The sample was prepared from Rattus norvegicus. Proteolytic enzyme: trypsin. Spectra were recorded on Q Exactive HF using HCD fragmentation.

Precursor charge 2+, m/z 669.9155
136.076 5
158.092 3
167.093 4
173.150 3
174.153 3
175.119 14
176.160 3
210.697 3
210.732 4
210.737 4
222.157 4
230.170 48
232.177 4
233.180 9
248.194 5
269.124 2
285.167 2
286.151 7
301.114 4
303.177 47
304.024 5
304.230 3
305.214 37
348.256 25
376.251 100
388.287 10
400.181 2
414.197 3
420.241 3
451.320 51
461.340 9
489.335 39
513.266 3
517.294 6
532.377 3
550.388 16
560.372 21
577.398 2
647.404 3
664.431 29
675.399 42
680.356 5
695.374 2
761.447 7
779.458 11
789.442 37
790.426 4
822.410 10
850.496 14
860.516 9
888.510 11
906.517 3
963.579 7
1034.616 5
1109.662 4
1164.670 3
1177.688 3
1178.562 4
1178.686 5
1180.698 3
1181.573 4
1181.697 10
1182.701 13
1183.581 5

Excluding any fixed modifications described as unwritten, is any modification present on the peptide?
Yes. What should be reported: a TMTpro tag on the N-terminus and a TMTpro tag on K7.

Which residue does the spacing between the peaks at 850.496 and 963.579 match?
A residue mass of 113.084, that of leucine or isoleucine (L/I), matches the observed gap of 113.083.

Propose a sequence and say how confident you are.
(+304.21)-AIADNVK(+304.21)
Reliability: almost certain
Close rivals: none found

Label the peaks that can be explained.
* 301.114 = internal ADN
* 305.214 = intact tag
* 348.256 = a1
* 376.251 = b1
* 400.181 = internal ADNV
* 414.197 = internal IADN
* 451.320 = y1
* 461.340 = a2
* 489.335 = b2
* 532.377 = a3
* 550.388 = y2
* 560.372 = b3
* 647.404 = y3-17
* 664.431 = y3
* 675.399 = b4
* 761.447 = y4-18
* 779.458 = y4
* 789.442 = b5
* 850.496 = y5
* 860.516 = a6
* 888.510 = b6
* 963.579 = y6

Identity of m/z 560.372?
The peak at m/z 560.372 is the ion b3, which here means the first 3 residues (AIA), charge 1+.

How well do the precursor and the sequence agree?
Calc. m/z 669.9155, error 0.0 ppm.

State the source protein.
Triosephosphate isomerase (Tpi1, P48500), residues 150 to 156; number of other genes with the same peptide: 3.